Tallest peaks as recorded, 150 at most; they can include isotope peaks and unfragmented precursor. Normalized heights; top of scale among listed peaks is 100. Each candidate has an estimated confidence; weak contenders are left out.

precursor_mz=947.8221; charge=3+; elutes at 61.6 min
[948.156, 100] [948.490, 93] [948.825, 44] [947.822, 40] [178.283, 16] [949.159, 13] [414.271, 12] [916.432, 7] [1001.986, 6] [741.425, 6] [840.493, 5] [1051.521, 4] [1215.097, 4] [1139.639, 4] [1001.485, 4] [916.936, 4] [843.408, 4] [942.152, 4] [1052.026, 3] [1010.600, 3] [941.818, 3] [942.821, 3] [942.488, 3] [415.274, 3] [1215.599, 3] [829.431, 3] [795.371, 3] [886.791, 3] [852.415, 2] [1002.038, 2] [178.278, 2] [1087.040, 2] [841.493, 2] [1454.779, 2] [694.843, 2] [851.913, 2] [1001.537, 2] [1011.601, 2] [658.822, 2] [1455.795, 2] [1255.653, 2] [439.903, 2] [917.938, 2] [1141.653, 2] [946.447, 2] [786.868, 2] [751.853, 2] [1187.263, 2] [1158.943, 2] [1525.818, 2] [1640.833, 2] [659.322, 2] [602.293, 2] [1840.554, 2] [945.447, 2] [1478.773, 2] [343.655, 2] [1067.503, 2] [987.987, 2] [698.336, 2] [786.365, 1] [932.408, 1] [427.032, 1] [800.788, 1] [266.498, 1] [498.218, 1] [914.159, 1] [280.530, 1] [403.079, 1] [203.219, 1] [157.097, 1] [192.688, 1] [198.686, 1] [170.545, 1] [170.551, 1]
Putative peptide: SPFGGGVHTPELHADSLEGLVAQQPGIK
Confidence in the match: 0.90
Mods: none
Formula: C126H197N35O40
Mass error: -0.4 ppm
Bond coverage: 12 of 27
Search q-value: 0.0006
Source protein: Pyruvate dehydrogenase E1 component subunit beta (pdhB, P21882)
Protein positions: 117-144
Observed mass: 2840.444 Da
Order not fixed by the main ion series: S1-F3, G4-V7, H8-T9, P10-H13, G19-L20, A22-Q24, P25-K28
Peak assignments: a2 at 157.097, y4 at 414.271, y4 M+1 at 415.274, b7 at 602.293, b13²⁺ at 658.822, b13²⁺ M+1 at 659.322, y7 at 741.425, b15²⁺ at 751.853, b16-H2O²⁺ at 786.365, b16-H2O²⁺ M+1 at 786.868, b16²⁺ at 795.371, y8 at 840.493, y8 M+1 at 841.493, b17²⁺ at 851.913, b17²⁺ M+1 at 852.415, b18²⁺ at 916.432, b18²⁺ M+1 at 916.936, precursor-H2O³⁺ at 941.818, precursor-H2O³⁺ M+1 at 942.152, precursor-H2O³⁺ M+2 at 942.488, precursor-H2O³⁺ M+3 at 942.821, precursor³⁺ at 947.822, precursor³⁺ M+1 at 948.156, precursor³⁺ M+2 at 948.490, precursor³⁺ M+3 at 948.825, b20²⁺ at 1001.485, y19²⁺ at 1001.537, b20²⁺ M+1 at 1001.986, y19²⁺ M+1 at 1002.038, y10 at 1010.600, y10 M+1 at 1011.601, y11 at 1139.639, y25²⁺ at 1255.653, y14 at 1454.779, y14 M+1 at 1455.795, y15 at 1525.818

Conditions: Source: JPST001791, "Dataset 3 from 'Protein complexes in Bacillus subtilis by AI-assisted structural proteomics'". Species of origin: Bacillus subtilis subsp. subtilis str. 168. Conditions of this sample: strain: 168; material: cells, soluble proteome; treatment: in-cell crosslinking with DSSO; extract: crosslinked peptides enriched by cation exchange and size exclusion chromatography. The enzyme used for digestion was trypsin. The instrument in this experiment was Orbitrap Fusion Lumos.